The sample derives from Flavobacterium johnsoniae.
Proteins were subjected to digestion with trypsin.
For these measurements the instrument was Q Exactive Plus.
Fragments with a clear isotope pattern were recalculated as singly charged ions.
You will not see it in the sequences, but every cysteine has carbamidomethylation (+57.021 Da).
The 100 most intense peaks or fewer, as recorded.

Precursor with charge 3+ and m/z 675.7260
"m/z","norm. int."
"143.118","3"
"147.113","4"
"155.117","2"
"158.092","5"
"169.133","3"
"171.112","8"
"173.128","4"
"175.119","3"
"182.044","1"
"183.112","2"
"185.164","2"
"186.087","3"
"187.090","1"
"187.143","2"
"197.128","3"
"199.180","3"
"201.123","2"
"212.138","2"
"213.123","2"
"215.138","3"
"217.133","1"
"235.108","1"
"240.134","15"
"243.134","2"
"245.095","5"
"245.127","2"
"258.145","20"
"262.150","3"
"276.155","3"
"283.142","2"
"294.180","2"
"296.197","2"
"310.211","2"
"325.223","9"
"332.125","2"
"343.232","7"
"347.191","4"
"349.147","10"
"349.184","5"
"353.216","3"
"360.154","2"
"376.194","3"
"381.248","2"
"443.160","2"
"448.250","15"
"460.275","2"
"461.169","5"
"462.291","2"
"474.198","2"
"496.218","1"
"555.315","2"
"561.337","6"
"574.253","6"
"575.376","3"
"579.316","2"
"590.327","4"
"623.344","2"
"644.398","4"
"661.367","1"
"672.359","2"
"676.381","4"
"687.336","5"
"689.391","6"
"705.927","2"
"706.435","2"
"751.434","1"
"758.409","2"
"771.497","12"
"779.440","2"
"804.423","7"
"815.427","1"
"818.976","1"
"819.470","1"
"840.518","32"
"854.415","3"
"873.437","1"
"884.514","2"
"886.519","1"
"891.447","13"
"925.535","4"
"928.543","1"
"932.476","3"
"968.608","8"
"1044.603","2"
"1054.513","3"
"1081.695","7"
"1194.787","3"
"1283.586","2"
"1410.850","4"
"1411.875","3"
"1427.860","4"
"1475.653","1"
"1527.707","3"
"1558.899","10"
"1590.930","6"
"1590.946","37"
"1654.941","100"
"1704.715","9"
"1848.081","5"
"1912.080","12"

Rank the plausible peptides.
LGSLPM[Oxidation]SEILKPVIALAEK
Confidence: 0.99

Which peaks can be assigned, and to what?
y1 147.113 | y2 276.155 | y3 347.191 | y4 460.275 | y6 644.398 | y8 840.518 | y9 968.608 | y10 1081.695 | y11 1194.787 | y13 1410.850 | y13++ 705.927 | y14++ 779.440 | y15 1654.941 | y16++ 884.514 | y18 1912.080 | b2 171.112 | b3 258.145 | y15-CH4SO 1590.946 | y15-H2O++ 818.976 | y18-CH4SO 1848.081 | b3-H2O 240.134 | b4-H2O 353.216 | a2 143.118 | PV-CO internal 169.133 | SL-CO internal 173.128 | SL-H2O internal 183.112 | PV internal 197.128 | SL internal 201.123 | EI-CO internal 215.138 | EI internal 243.134 | PM[Oxidation] internal 245.095 | PVI internal 310.211 | KPV internal 325.223 | PM[Oxidation]S internal 332.125 | PVIA internal 381.248 | PM[Oxidation]SE internal 461.169 | PM[Oxidation]SEI internal 574.253 | PM[Oxidation]SEIL internal 687.336 | y13++ M+1 706.435

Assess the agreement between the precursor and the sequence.
The m/z calculates to 675.7270, so the error is -1.5 ppm.